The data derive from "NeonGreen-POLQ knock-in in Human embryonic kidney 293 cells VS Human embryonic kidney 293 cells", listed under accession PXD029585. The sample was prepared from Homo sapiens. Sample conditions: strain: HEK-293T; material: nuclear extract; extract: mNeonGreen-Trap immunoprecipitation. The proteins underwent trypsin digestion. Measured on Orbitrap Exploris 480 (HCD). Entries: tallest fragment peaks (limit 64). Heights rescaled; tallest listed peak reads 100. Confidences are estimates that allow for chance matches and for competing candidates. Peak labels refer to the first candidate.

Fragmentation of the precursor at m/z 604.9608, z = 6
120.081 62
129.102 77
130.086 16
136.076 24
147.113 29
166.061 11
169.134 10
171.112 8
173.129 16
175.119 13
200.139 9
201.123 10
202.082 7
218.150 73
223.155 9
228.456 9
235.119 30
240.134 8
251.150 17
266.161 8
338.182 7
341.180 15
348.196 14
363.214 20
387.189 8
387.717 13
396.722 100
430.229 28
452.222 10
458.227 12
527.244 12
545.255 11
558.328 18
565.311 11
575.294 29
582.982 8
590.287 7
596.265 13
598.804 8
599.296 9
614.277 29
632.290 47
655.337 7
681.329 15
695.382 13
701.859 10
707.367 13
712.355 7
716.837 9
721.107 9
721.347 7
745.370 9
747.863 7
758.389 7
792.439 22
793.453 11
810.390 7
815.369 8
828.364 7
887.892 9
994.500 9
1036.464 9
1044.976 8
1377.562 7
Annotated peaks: 120.08 is immonium F, 129.10 is y1-H2O, 130.09 is y1-NH3, 147.11 is y1, 200.14 is y2-H2O, 201.12 is y2-NH3, 202.08 is internal-NS, 218.15 is y2, 223.16 is internal-LH-CO, 235.12 is internal-PH, 240.13 is b2-H2O, 251.15 is internal-LH, 266.16 is internal-HK, 338.18 is internal-SLH, 341.18 is internal-KPD, 348.20 is y6^2+, 363.21 is internal-PHK, 387.19 is b3, 387.72 is y7-H2O^2+, 396.72 is y7^2+, 430.23 is y4, 452.22 is internal-NSLH, 458.23 is b4, 527.24 is b5-H2O, 545.26 is b5, 558.33 is y5, 575.29 is internal-PHKPD, 590.29 is b11-NH3^2+, 598.80 is b11^2+, 614.28 is b6-H2O, 632.29 is b6, 655.34 is b12^2+, 695.38 is y6, 745.37 is b7, 792.44 is y7, 810.39 is y14^2+, 994.50 is y9
First choice: KEEASSLNSLHLFSSSSNSHNNFISDPHKPDAK (highly likely)
Chemical formula: C155H238N46O55
Mass error: -0.8 ppm
Explained intensity: 75%
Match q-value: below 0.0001
From protein: Zinc finger protein 644 (ZNF644, Q9H582)
Residues: 763-795
Stretches of unproven order: K1-E3, N8-H11, F13-S19, H20-I24, S25-D26, P30-D31